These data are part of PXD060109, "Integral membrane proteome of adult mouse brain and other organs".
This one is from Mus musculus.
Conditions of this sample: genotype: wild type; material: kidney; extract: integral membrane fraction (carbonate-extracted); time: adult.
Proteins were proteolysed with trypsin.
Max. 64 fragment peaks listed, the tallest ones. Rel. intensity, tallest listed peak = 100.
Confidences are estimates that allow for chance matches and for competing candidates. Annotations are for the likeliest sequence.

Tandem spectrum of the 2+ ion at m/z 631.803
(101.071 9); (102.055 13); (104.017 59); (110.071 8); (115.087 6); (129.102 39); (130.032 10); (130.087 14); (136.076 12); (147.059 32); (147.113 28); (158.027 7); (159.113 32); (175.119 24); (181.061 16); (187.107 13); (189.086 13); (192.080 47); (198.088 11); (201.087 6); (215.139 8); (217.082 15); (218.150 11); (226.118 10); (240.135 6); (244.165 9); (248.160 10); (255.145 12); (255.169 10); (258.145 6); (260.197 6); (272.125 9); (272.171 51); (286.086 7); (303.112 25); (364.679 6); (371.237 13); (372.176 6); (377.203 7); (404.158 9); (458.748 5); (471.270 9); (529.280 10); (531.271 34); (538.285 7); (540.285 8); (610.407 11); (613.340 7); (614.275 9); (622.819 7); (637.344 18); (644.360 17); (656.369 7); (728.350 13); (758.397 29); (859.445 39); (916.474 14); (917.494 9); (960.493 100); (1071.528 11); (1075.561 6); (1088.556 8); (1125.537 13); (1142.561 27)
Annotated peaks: 175.119 (y1), 272.171 (y2), 371.237 (y3), 531.271 (y4), 644.360 (y5), 758.397 (y6), 859.445 (y7), 960.493 (y8), 1088.556 (y9), 303.112 (b2), 404.158 (b3), 255.145 (y2-NH3), 1071.528 (y9-NH3), 286.086 (b2-NH3), 147.059 (a1), 101.071 (imm(Q))
Peptide call: C[+71.0371]QTTNIC[+57.0215]VPR
Conf.: 0.90
Modified residues: propionamide on C1 and carbamidomethylation on C7
Elemental formula: C50H87N17O17S2
Calculated mass: 1261.5907 Da
Intensity explained: 40%
Bonds covered: 9 of 9
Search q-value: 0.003
Source protein: Low-density lipoprotein receptor-related protein 2 (Lrp2, A2ARV4)
Neutral mass: 1261.591 Da